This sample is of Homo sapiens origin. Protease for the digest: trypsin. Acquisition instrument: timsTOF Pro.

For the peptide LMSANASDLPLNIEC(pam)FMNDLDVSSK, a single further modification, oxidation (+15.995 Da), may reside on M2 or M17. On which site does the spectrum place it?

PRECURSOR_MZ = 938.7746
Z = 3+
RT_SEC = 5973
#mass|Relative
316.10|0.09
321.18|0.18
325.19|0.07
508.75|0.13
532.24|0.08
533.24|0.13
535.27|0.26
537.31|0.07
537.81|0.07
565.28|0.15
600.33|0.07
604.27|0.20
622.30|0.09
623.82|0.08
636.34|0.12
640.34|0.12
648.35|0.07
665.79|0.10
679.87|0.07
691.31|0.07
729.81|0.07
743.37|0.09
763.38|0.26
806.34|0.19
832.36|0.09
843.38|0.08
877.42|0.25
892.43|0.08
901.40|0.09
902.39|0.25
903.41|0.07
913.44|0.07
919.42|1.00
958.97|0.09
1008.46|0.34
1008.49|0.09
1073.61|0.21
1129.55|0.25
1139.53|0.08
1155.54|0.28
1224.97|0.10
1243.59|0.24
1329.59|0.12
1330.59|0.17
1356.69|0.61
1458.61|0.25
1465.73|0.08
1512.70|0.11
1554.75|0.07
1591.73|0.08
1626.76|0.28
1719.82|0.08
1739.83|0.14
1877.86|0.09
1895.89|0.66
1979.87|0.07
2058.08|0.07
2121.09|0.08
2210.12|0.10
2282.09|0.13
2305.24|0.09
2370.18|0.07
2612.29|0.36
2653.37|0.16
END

Site assignment: M2 (LM(ox)SANASDLPLNIEC(pam)FMNDLDVSSK). Ion evidence (b9 at 919.42, b13 at 1356.69 and y16 at 1895.89) fits M2, not M17.

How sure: confident
Ion assignments: 321.18: y3 | 325.19: int(PLN) | 533.24: b5 | 535.27: y5 | 604.27: b6 | 648.35: y6 | 691.31: b7 | 729.81: y12^2+ | 763.38: y7 | 806.34: b8 | 843.38: y14^2+ | 877.42: y8 | 901.40: b9-H2O | 902.39: b9-NH3 | 919.42: b9 | 1008.46: y9 | 1129.55: b11 | 1155.54: y10 | 1243.59: b12 | 1329.59: y11 | 1330.59: y11 iso1 | 1356.69: b13 | 1458.61: y12 | 1877.86: y16-H2O | 1895.89: y16 | 2282.09: y20